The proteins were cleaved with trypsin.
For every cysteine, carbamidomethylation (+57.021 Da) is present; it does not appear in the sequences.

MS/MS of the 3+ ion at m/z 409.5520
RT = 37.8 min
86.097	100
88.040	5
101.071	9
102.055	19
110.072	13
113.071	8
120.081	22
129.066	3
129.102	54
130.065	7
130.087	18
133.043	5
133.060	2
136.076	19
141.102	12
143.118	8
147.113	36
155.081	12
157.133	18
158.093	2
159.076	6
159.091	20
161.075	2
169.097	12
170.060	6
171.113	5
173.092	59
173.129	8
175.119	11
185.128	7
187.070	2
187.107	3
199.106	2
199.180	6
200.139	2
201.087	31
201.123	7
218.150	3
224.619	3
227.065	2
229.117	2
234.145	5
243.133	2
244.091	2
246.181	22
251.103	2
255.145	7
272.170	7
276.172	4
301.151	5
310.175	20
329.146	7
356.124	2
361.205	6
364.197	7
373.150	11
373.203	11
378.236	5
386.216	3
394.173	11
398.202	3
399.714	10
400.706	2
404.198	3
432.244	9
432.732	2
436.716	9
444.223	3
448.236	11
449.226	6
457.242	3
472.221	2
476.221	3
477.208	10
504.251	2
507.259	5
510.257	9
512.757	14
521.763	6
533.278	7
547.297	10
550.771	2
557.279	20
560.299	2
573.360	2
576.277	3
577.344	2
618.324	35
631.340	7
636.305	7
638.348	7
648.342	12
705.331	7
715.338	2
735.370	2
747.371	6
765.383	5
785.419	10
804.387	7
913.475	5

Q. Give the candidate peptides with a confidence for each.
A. LAEQFKAEYK
P(correct): 0.99

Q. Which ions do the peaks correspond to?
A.
  86.097 imm(L/I)
  101.071 imm(Q)
  102.055 imm(E)
  120.081 imm(F)
  129.102 y1-H2O
  130.087 y1-NH3
  136.076 imm(Y)
  147.113 y1
  157.133 a2
  185.128 b2
  310.175 y2
  329.146 internal AEQ
  448.236 y7-H2O++
  457.242 y7++
  510.257 y4
  512.757 y8-H2O++
  521.763 y8++
  557.279 y9++
  638.348 y5
  785.419 y6
  913.475 y7

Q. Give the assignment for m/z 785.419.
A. That's y6 at m/z 785.419, in other words the last 6 residues (FKAEYK), charge 1+.